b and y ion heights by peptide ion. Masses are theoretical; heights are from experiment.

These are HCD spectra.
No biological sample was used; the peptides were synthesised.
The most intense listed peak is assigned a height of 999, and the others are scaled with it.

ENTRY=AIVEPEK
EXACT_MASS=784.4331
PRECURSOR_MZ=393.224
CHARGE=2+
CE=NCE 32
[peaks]
147.113 [120] = y1+
185.128 [170] = b2+
276.155 [90] = y2+
373.208 [999] = y3+
502.251 [90] = y4+
601.319 [340] = y5+
714.403 [20] = y6+

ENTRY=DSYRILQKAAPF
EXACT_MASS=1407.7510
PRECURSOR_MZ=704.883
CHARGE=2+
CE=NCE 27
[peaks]
166.086 [30] = y1+
263.139 [999] = y2+
334.176 [160] = y3+
502.780 [20] = b8++
522.231 [20] = b4+
533.308 [30] = y5+
538.298 [140] = b9++
573.817 [330] = b10++
622.343 [90] = b11++
635.315 [30] = b5+
647.369 [100] = y11++
661.367 [20] = y6+
748.399 [50] = b6+
876.457 [130] = b7+
1004.552 [70] = b8+
1075.589 [120] = b9+
1146.627 [549] = b10+

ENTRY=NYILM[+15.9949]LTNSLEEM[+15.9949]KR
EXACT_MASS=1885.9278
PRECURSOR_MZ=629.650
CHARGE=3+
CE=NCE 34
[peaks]
175.119 [379] = y1+
278.114 [999] = b2+
303.214 [103] = y2+
391.198 [723] = b3+
411.213 [34] = y6++
450.249 [138] = y3+
454.729 [69] = y7++
504.282 [172] = b4+
511.750 [103] = y8++
562.274 [276] = y9++
579.292 [310] = y4+
618.816 [344] = y10++
651.317 [103] = b5+
692.334 [310] = y11++
708.334 [620] = y5+
748.876 [448] = y12++
764.401 [69] = b6+
805.418 [207] = y13++
821.419 [276] = y6+
908.451 [379] = y7+
1022.494 [482] = y8+
1123.541 [448] = y9+
1236.625 [344] = y10+

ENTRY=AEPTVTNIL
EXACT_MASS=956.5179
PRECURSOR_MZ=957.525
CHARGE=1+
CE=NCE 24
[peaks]
245.186 [20] = y2+
460.277 [70] = y4+
498.256 [170] = b5+
559.345 [40] = y5+
599.304 [170] = b6+
713.346 [200] = b7+
757.445 [639] = y7+
826.430 [999] = b8+

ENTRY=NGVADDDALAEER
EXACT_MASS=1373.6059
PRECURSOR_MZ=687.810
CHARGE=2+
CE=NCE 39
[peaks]
172.072 [999] = b2+
175.119 [440] = y1+
271.140 [480] = b3+
304.162 [340] = y2+
433.204 [80] = y3+
504.241 [170] = y4+
617.325 [130] = y5+
688.362 [739] = y6+
803.389 [250] = y7+
918.416 [220] = y8+
1033.443 [170] = y9+
1104.480 [410] = y10+
1203.549 [20] = y11+